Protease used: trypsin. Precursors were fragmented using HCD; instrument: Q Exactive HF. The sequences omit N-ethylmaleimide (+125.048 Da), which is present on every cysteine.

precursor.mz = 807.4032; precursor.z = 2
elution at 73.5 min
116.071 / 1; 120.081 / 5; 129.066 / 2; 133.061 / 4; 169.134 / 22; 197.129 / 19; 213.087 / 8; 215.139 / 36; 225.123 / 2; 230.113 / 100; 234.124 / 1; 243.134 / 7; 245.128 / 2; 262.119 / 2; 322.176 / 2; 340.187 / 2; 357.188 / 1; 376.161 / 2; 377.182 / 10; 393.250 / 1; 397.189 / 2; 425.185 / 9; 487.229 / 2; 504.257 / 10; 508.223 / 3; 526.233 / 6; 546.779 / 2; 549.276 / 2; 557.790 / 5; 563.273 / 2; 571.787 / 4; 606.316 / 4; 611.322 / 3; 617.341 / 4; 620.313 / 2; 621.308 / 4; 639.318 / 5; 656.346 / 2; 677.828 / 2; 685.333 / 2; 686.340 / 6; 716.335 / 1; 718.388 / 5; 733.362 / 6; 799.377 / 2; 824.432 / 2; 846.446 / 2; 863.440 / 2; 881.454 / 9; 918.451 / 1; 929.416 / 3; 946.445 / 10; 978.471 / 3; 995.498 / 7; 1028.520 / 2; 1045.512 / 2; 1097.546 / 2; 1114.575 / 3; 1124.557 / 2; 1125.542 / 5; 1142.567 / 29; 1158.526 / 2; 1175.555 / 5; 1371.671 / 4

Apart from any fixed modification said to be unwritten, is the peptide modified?
Yes, the peptide carries a diglycine remnant of ubiquitin on K8.

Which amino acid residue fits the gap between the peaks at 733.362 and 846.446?
Observed 113.084, residue mass 113.084, matched to leucine or isoleucine (L/I).

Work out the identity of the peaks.
120.081 immonium F
133.061 y1
169.134 internal PV-CO
197.129 internal PV
213.087 y2-NH3
215.139 a2
225.123 b2-H2O
230.113 y2
234.124 internal NF-CO
243.134 b2
245.128 internal FP
262.119 internal NF
322.176 b3-H2O
340.187 b3
357.188 internal K(gg)N
377.182 y3
425.185 internal PVC
504.257 internal K(gg)NF
526.233 internal PVCT
617.341 internal LK(gg)NF
639.318 internal PVCTL
677.828 y10-NH3 2+
685.333 internal CTLK(gg)
686.340 y10 2+
716.335 y5-NH3
733.362 y5
846.446 y6
863.440 b7-H2O
881.454 internal PVCTLK(gg)
1158.526 y8-NH3
1175.555 y8
1371.671 y10

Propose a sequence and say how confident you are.
EIPVCTLK(gg)NFPN, 99%